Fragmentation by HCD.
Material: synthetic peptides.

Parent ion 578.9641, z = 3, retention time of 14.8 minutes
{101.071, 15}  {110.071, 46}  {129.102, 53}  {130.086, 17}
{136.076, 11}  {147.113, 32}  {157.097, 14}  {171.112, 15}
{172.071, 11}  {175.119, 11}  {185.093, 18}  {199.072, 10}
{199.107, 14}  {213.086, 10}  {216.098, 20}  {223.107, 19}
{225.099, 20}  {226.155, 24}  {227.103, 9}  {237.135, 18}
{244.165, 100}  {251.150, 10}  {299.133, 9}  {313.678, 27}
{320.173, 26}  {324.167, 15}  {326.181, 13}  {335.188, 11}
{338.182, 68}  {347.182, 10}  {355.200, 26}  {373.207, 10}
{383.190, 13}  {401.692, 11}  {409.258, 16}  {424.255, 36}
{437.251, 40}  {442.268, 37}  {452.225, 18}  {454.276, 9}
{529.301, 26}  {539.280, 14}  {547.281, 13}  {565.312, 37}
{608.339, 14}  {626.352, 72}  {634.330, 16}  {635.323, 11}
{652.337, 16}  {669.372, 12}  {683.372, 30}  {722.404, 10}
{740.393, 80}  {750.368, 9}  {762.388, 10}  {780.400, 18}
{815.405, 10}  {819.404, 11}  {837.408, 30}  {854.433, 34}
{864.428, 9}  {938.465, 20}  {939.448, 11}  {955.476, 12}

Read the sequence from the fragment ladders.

Precursor (3+) at m/z 578.9641: neutral mass 1733.870 Da.

y ions in order from the C-terminus, measured from water plus a proton (19.018):
y1 147.113: +128.095 = K
y2 244.165: +97.052 = P
y4 442.268: +198.103 = a gap (could be P + T, in either order)
y5 529.301: +87.033 = S
y6 626.352: +97.051 = P
y7 683.372: +57.020 = G
y8 740.393: +57.021 = G
y9 854.433: +114.040 = N
y10 955.476: +101.043 = T
Interval from the last y ion to the full peptide (MH+): 779.40 = residues left unassigned

The b-ion series, read from the N-terminus, with a start of 1.007 (one proton):
b(n) 338.182: +337.175 = residues left unassigned
b(n) 437.251: +99.069 = V
b(n) 565.312: +128.061 = Q
b(n) 652.337: +87.025 = S
b(n) 780.400: +128.063 = Q

Together the steps give [gap 337.175]VQSQTNGGPS[gap 198.103]PK, with each open stretch written as its mass.

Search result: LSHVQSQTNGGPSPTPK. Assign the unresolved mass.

337.175 Da is LSH, whose residues add up to 337.175.
198.103 Da is PT, whose residues add up to 198.100.
The whole peptide comes to 1733.870 Da, against 1733.870 measured.

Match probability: 0.99
Labelled peaks:
mz,ion
101.071,immonium Q
110.071,immonium H
129.102,y1-H2O+
130.086,y1-NH3+
147.113,y1+
157.097,internal PS-CO
171.112,internal PT-CO
172.071,internal NG
185.093,internal PS
199.107,internal PT
216.098,internal QS
225.099,internal SH
226.155,y2-H2O+
237.135,internal HV
244.165,y2+
299.133,internal GGPS
313.678,y6++
320.173,b3-H2O+
324.167,internal SHV
338.182,b3+
383.190,internal PSPT
409.258,a4+
424.255,y4-H2O+
437.251,b4+
442.268,y4+
452.225,internal SHVQ
529.301,y5+
565.312,b5+
608.339,y6-H2O+
626.352,y6+
634.330,b6-H2O+
652.337,b6+
683.372,y7+
740.393,y8+
762.388,b7-H2O+
780.400,b7+
837.408,y9-NH3+
854.433,y9+
864.428,b8-NH3+
938.465,y10-NH3+
955.476,y10+